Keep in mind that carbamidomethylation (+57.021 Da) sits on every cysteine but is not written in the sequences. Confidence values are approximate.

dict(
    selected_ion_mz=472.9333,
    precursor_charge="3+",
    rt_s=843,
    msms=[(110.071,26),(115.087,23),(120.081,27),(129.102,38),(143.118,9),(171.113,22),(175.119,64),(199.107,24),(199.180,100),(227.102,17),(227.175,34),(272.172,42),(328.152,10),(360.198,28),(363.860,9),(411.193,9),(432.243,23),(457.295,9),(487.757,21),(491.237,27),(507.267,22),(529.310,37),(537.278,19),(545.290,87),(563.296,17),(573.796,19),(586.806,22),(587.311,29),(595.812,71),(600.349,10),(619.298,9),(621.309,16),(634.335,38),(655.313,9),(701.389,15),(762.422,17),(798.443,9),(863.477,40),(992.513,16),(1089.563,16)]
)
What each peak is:
y1 +R 175.119
y4 +EMK 563.296
y5 +A 634.335
y6 +K 762.422
y7 +T 863.477
y7++ 432.243
y8 +E 992.513
y9 +P 1089.563
y9++ 545.290
y9+++ 363.860
y10++ +T 595.812
b2 +II 227.175
y8-H2O++ 487.757
y10-H2O++ 586.806
a2 199.180
TP-CO internal 171.113
TP internal 199.107
PE internal 227.102
TPE internal 328.152
y10-H2O++ 13C 587.311
Ranking:
1. IITPETKAEMKR (0.99)
Mods: none | Formula: C61H109N17O19S | Theoretical neutral mass: 1415.7806 Da | Error: -1.8 ppm | Share of listed intensity explained: 63% | Bond coverage: 8 of 11 | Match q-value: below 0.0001 | Protein match: Ketol-acid reductoisomerase (NADP(+)) (ilvC, B8GXW2) | Protein's organism: Caulobacter vibrioides | Precursor neutral mass: 1415.778 Da
Looks chimeric with: APRPDANANFGQR [z=3] - y3 360.198, y4 507.267, b5 537.278, y5 621.309

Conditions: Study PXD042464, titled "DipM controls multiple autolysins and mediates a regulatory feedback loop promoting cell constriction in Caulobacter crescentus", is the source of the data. Sample organism: Caulobacter vibrioides. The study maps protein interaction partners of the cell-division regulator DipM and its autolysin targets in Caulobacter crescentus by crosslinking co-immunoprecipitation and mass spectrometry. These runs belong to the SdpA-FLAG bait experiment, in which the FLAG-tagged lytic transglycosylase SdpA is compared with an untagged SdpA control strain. Experimental condition: strain: NA1000 derivative; material: cells; extract: anti-FLAG co-immunoprecipitation after formaldehyde crosslinking. Protease: trypsin. Instrument: Q Exactive Plus, HCD.